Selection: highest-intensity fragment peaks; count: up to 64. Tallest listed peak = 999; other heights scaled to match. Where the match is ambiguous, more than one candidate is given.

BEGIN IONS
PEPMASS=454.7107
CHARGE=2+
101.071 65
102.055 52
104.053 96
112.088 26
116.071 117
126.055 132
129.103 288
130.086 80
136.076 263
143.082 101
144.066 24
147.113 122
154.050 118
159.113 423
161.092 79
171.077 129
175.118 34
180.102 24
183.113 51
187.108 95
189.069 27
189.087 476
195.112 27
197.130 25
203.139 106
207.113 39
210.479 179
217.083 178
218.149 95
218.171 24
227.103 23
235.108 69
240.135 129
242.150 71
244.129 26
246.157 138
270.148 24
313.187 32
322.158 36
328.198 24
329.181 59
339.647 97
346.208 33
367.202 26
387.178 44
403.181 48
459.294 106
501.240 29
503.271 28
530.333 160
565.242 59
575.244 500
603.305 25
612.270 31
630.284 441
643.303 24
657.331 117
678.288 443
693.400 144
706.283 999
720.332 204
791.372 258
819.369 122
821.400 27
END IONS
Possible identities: {"STDRDMIA": "80%"}
Interpreted peaks:
m/z 104.053: immonium M
m/z 112.088: immonium R-NH3
m/z 161.092: a2
m/z 171.077: b2-H2O
m/z 189.087: b2
m/z 203.139: y2
m/z 575.244: b5
m/z 678.288: a6
m/z 706.283: b6
m/z 720.332: y6
m/z 791.372: a7
m/z 819.369: b7

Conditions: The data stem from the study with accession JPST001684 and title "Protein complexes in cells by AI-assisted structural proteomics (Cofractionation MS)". Species: Bacillus subtilis subsp. subtilis str. 168. Sample details: strain: 168. Protein cleavage by trypsin. The instrument was Q Exactive.